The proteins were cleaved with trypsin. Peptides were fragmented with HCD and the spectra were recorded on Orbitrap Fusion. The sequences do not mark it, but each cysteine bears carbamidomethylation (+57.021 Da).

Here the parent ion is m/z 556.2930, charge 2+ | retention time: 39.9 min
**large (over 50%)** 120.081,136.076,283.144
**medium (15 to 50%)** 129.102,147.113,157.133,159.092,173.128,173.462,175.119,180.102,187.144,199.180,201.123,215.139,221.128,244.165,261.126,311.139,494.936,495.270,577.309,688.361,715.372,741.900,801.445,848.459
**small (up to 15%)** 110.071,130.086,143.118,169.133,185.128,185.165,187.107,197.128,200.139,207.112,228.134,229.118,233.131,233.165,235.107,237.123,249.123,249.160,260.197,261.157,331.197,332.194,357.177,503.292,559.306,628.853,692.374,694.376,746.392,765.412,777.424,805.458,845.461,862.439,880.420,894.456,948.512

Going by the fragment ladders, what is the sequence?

A neutral mass of 1110.571 Da follows from the precursor at m/z 556.2930 with charge 2+.

The y series is read from the C-terminus and starts from water plus a proton (19.018):
y1 147.113: +128.095 = K
y2 261.157: +114.044 = N
y3 332.194: +71.037 = A
y ion 688.361: +356.167 = an unassigned stretch
y ion 801.445: +113.084 = L/I
y ion 948.512: +147.067 = F
Subtracting the last y ion from MH+: 163.07 = Y

These steps get as far as YFL<356.167>ANK, leaving the gaps open. L is written for L/I.

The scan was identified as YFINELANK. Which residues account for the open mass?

NEL accounts for the 356.167 gap (calc. 356.170).
Peptide mass: 1110.571 Da (calculated).

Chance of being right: 99%
Identified fragments:
y1+ 147.113
y2+ 261.157
y3+ 332.194
y6+ 688.361
y7+ 801.445
y8+ 948.512
b2+ 311.139
y1-H2O+ 129.102
y1-NH3+ 130.086
a2+ 283.144
internal-INE 357.177
Imm-F 120.081
Imm-Y 136.076